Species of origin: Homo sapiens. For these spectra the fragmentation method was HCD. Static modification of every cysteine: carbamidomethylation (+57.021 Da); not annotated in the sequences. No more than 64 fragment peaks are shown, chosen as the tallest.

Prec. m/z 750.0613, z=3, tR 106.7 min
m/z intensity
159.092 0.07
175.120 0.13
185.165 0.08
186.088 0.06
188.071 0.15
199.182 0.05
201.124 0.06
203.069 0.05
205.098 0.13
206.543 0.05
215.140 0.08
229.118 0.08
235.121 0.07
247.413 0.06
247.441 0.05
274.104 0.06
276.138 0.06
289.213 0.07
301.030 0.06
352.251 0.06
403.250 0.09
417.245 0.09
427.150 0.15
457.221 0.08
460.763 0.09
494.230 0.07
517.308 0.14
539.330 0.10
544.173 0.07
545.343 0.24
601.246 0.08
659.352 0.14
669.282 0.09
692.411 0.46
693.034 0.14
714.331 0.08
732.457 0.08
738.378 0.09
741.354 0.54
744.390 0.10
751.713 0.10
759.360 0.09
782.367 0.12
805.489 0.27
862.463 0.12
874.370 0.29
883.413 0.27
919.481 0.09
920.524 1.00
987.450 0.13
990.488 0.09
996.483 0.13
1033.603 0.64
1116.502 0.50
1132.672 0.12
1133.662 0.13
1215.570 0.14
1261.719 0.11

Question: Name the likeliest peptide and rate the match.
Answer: ATTHNAYDLEVIDIFKIER
Match probability: 99%

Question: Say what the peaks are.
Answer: 175.120 y1, 186.088 int(NA), 201.124 int(DL-CO), 229.118 int(DL), 403.250 y6++, 417.245 y3, 460.763 y7++, 494.230 b9++, 517.308 y8++, 545.343 y4, 692.411 y5, 744.390 precursor-NH3+++, 805.489 y6, 862.463 y14++, 874.370 b8, 919.481 y15++, 920.524 y7, 987.450 b9, 1033.603 y8, 1116.502 b10, 1132.672 y9, 1215.570 b11, 1261.719 y10

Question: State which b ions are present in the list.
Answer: b8, b9, b10 and b11.

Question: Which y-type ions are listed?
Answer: y1, y3, y4, y5, y6, y7, y8, y9, y10, y14 and y15.

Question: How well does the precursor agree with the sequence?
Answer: The theoretical m/z is 750.0585, which gives an error of +3.8 ppm.

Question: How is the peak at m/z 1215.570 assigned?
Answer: The ion b11 accounts for m/z 1215.570: the first 11 residues (ATTHNAYDLEV), charge 1+.